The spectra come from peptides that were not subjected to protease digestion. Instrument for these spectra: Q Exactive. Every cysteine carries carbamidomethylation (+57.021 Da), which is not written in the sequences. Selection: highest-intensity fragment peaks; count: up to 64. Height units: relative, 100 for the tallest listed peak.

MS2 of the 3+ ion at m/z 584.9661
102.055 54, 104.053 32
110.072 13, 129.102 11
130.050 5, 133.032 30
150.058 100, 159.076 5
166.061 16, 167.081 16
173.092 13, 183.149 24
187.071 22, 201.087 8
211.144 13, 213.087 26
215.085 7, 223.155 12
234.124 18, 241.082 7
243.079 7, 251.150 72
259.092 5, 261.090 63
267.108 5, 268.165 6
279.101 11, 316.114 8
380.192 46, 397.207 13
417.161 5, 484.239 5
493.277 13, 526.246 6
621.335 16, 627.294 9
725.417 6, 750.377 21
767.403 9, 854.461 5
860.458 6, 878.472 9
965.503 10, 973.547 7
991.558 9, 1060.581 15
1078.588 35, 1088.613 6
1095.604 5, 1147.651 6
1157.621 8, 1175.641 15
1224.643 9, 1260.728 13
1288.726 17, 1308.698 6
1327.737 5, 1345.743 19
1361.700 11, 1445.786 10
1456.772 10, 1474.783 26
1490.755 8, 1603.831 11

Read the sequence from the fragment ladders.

The precursor ion at m/z 584.9661 carries charge 3+, so its neutral mass is 1751.876 Da.

b series read N-terminus first; origin at a proton (1.007):
b2 251.150: +250.143 = possibly H + L/I
b3 380.192: +129.042 = E
b4 493.277: +113.085 = L/I
b5 621.335: +128.058 = Q
b6 750.377: +129.042 = E
b7 878.472: +128.095 = K
b8 991.558: +113.086 = L/I
b9 1078.588: +87.030 = S
b10 1175.641: +97.053 = P
b11 1288.726: +113.085 = L/I
b12 1345.743: +57.017 = G
b13 1474.783: +129.040 = E
b14 1603.831: +129.048 = E
Beyond the last b ion, up to the whole peptide (MH+, less water): 131.04 = M

Together the steps give [250.143]ELQEKLSPLGEEM, with each open stretch written as its mass. Leu and Ile weigh the same, so both are written L.

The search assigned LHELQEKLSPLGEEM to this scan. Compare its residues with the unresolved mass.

- LH: calculated 250.143, observed 250.143
The peptide's calculated mass is 1751.876 Da.

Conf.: secure
Peaks accounted for: 150.058 y1; 279.101 y2; 251.150 b2; 380.192 b3; 493.277 b4; 621.335 b5; 750.377 b6; 878.472 b7; 991.558 b8; 1078.588 b9; 1175.641 b10; 1288.726 b11; 1345.743 b12; 1474.783 b13; 1603.831 b14; 261.090 y2-18; 860.458 b7-18; 973.547 b8-18; 1060.581 b9-18; 1157.621 b10-18; 1327.737 b12-18; 1456.772 b13-18; 223.155 a2; 1147.651 a10; 1260.728 a11; 159.076 internal GE-28; 183.149 internal PL-28; 187.071 internal GE; 211.144 internal PL; 241.082 internal EE-18; 259.092 internal EE; 267.108 internal HE; 268.165 internal PLG; 316.114 internal GEE; 397.207 internal PLGE; 102.055 Imm-E; 104.053 Imm-M; 110.072 Imm-H